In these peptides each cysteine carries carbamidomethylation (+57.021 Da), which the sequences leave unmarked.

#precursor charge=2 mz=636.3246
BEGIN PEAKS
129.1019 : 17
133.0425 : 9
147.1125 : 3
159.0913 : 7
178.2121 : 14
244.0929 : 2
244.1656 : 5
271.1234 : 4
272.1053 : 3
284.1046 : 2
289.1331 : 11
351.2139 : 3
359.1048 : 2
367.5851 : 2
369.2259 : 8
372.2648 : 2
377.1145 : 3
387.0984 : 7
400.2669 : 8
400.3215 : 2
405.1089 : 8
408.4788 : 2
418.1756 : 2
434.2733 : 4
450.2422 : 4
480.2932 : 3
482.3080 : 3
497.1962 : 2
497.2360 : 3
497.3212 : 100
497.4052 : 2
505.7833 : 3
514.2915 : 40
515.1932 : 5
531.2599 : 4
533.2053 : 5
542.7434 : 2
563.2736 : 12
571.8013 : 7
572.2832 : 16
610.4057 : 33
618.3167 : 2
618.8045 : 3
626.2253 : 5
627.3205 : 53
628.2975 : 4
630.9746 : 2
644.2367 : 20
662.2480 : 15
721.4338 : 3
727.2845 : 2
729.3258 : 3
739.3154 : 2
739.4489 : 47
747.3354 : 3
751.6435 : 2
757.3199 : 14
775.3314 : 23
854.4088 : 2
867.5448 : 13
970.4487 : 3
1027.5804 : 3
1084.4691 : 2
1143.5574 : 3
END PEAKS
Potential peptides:
1. LRNLIEPEQC (0.35)
Ion assignments: imm C(cam) at 133.0425, b4-NH3 at 480.2932, b4 at 497.3212, y4-H2O at 515.1932, y4 at 533.2053, b5 at 610.4057, precursor-H2O(2+) at 627.3205, y5-H2O at 644.2367, y5 at 662.2480, b6-H2O at 721.4338, b6 at 739.4489, y6-H2O at 757.3199, y6 at 775.3314

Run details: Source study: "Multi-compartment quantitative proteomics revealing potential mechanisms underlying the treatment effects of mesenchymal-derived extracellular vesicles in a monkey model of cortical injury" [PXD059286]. Species: Macaca mulatta. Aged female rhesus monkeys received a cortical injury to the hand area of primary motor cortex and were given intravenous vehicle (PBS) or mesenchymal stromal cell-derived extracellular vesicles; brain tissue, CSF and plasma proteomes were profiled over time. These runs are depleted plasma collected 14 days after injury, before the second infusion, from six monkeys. Conditions of this sample: material: depleted plasma; health: cortical injury of primary motor cortex; time: 14 days after injury (before second infusion). Digested with trypsin. Instrument used: Orbitrap Fusion Lumos. Fragmentation used: HCD.